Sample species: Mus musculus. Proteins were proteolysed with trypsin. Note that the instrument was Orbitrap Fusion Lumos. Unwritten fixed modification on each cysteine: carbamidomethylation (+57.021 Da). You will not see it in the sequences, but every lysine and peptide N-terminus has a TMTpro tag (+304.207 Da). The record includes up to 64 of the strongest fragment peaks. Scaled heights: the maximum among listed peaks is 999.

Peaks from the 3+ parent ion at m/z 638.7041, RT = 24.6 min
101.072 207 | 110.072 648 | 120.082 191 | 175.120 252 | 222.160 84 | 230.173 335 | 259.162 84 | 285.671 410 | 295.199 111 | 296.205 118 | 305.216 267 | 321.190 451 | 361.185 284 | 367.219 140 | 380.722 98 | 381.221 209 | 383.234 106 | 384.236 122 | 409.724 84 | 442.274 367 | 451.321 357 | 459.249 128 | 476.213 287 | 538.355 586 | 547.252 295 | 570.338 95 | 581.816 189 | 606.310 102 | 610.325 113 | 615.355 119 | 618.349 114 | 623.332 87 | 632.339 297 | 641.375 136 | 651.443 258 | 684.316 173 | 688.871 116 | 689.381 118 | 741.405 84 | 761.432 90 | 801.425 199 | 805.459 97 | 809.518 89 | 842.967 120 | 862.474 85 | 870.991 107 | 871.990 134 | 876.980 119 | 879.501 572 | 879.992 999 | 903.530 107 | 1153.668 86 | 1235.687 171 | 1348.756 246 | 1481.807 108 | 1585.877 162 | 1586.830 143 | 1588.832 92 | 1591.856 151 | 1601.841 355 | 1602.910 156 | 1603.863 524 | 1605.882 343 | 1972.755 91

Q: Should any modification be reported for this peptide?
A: Negative.

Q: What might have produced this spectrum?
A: GRNEGLSSGTLSK
Confidence in the match: 99%

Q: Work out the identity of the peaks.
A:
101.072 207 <unassigned> | 110.072 648 <unassigned> | 120.082 191 <unassigned> | 175.120 252 <unassigned> | 222.160 84 <unassigned> | 230.173 335 <unassigned> | 259.162 84 <unassigned> | 285.671 410 <unassigned> | 295.199 111 <unassigned> | 296.205 118 <unassigned> | 305.216 267 <intact tag> | 321.190 451 <unassigned> | 361.185 284 <unassigned> | 367.219 140 <unassigned> | 380.722 98 <unassigned> | 381.221 209 <b4^2+> | 383.234 106 <unassigned> | 384.236 122 <unassigned> | 409.724 84 <b5^2+> | 442.274 367 <unassigned> | 451.321 357 <y1> | 459.249 128 <unassigned> | 476.213 287 <unassigned> | 538.355 586 <y2> | 547.252 295 <unassigned> | 570.338 95 <unassigned> | 581.816 189 <b9^2+> | 606.310 102 <unassigned> | 610.325 113 <unassigned> | 615.355 119 <b3-17> | 618.349 114 <unassigned> | 623.332 87 <b10-18^2+> | 632.339 297 <b10^2+> | 641.375 136 <unassigned> | 651.443 258 <y3> | 684.316 173 <unassigned> | 688.871 116 <b11^2+> | 689.381 118 <unassigned> | 741.405 84 <unassigned> | 761.432 90 <b4> | 801.425 199 <b5-17> | 805.459 97 <unassigned> | 809.518 89 <y5> | 842.967 120 <unassigned> | 862.474 85 <unassigned> | 870.991 107 <unassigned> | 871.990 134 <unassigned> | 876.980 119 <unassigned> | 879.501 572 <y6-17> | 879.992 999 <unassigned> | 903.530 107 <unassigned> | 1153.668 86 <y9> | 1235.687 171 <unassigned> | 1348.756 246 <unassigned> | 1481.807 108 <unassigned> | 1585.877 162 <unassigned> | 1586.830 143 <unassigned> | 1588.832 92 <unassigned> | 1591.856 151 <unassigned> | 1601.841 355 <unassigned> | 1602.910 156 <unassigned> | 1603.863 524 <unassigned> | 1605.882 343 <unassigned> | 1972.755 91 <unassigned>

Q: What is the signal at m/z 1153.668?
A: m/z 1153.668 is due to y9, that is, the last 9 residues (GLSSGTLSK), charge 1+.

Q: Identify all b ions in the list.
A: b4, b5, b9, b10 and b11.

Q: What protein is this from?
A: Triple functional domain protein (Trio, Q0KL02), residues 1834 to 1846.